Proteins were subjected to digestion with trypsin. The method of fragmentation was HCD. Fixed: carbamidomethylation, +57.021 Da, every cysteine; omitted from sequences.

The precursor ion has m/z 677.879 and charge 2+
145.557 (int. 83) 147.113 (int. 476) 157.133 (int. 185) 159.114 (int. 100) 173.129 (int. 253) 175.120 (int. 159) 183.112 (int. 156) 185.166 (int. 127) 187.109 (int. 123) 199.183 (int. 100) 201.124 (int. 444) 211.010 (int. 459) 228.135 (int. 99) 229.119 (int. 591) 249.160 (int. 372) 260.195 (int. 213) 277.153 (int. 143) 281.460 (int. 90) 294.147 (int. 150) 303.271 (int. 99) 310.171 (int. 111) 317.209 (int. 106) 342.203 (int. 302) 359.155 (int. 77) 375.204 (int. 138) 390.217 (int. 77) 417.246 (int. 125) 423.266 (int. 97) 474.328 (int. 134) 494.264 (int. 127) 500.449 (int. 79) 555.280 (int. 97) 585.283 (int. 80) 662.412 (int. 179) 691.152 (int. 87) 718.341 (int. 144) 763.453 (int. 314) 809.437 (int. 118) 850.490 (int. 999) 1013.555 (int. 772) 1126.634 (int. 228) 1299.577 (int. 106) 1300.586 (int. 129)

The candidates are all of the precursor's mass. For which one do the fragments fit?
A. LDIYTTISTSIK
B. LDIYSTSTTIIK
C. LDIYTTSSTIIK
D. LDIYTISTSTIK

B
Series b and y, matched ions: 7 for A, 10 for B, 8 for C and 7 for D.

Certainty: 99%
Interpreted peaks:
m/z 147.113: y1+
m/z 201.124: a2+
m/z 229.119: b2+
m/z 249.160: internal IY-CO
m/z 260.195: y2+
m/z 277.153: internal IY
m/z 342.203: b3+
m/z 474.328: y4+
m/z 662.412: y6+
m/z 763.453: y7+
m/z 850.490: y8+
m/z 1013.555: y9+
m/z 1126.634: y10+